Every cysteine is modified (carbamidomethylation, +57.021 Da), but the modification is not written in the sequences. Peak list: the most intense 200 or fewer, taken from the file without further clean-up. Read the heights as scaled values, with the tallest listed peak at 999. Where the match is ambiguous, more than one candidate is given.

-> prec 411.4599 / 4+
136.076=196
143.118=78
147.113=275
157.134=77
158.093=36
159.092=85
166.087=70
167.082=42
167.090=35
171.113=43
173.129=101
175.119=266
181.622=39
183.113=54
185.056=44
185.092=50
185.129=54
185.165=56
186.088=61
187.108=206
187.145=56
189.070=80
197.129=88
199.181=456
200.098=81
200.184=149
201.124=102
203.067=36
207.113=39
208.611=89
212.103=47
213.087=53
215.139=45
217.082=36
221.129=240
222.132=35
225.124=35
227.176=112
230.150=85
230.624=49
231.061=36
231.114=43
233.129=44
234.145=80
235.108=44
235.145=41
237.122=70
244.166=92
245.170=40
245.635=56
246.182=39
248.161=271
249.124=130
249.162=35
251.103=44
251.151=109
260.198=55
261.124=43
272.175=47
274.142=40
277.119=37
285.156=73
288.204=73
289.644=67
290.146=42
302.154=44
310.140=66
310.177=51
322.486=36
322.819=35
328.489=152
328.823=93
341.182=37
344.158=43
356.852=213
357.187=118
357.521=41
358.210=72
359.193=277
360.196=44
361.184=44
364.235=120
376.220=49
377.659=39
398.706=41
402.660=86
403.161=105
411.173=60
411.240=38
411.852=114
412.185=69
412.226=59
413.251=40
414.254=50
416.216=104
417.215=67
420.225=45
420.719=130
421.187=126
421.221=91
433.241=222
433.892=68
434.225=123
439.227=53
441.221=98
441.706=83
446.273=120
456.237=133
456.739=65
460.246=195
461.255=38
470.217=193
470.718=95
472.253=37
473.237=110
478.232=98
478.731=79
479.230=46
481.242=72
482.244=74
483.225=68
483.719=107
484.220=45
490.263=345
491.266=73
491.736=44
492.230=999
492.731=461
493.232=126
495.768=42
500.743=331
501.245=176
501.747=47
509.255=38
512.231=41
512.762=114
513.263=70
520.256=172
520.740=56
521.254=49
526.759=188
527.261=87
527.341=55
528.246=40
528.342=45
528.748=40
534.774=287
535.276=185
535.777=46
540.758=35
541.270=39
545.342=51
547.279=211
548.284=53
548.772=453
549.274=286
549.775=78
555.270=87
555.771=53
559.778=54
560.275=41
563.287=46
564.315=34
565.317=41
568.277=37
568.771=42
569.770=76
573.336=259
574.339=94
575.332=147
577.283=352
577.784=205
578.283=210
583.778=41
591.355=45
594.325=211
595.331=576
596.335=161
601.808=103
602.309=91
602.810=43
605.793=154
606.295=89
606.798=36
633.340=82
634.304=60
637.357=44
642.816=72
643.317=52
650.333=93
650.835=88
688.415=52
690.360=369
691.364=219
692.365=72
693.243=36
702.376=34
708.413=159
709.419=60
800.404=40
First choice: TKPYIQVDIGGGQTK with a calcium ion in place of two protons (+37.947 Da); the site is not settled 90%
Neutral mass: 1641.810 Da
Ion assignments: 136.076 (Imm-Y); 147.113 (y1); 208.611 (y4-NH3++); 230.150 (b2); 237.122 (b4-NH3++); 245.635 (b4++); 248.161 (y2); 249.162 (y2 iso1); 285.156 (internal IGGG); 310.177 (b3-NH3); 344.158 (internal GGQT); 358.210 (y3-H2O); 359.193 (y3-NH3); 360.196 (y3-NH3 iso1); 376.220 (y3); 416.216 (y4-NH3); 433.241 (y4); 472.253 (b4-H2O); 473.237 (b4-NH3); 483.225 (b8-H2O++); 483.719 (b8-NH3++); 484.220 (b8-NH3++ iso1); 490.263 (b4); 491.266 (b4 iso1); 492.230 (b8++); 492.731 (b8++ iso1); 493.232 (b8++ iso2); 520.740 (y10++); 547.279 (y6); 548.284 (y6 iso1); 548.772 (b9++); 549.274 (b9++ iso1); 549.775 (b9++ iso2); 568.277 (b10-H2O++); 568.771 (b10-NH3++); 577.283 (b10++); 577.784 (b10++ iso1); 578.283 (b10++ iso2); 605.793 (b11++); 606.295 (b11++ iso1); 606.798 (b11++ iso2); 634.304 (b12++)

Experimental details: The sample analysed here came from Cricetulus griseus. Sample conditions: strain: CHO-K1GS (non-antibody producing); material: cell pellet; medium: CD FortiCHO with 4 mM L-glutamine; treatment: cycloheximide before harvest; dose: 100 µg/ml for 5 min; time: 96 h (exponential phase). The protein sample was treated with trypsin for digestion. Setup: Orbitrap Eclipse, HCD.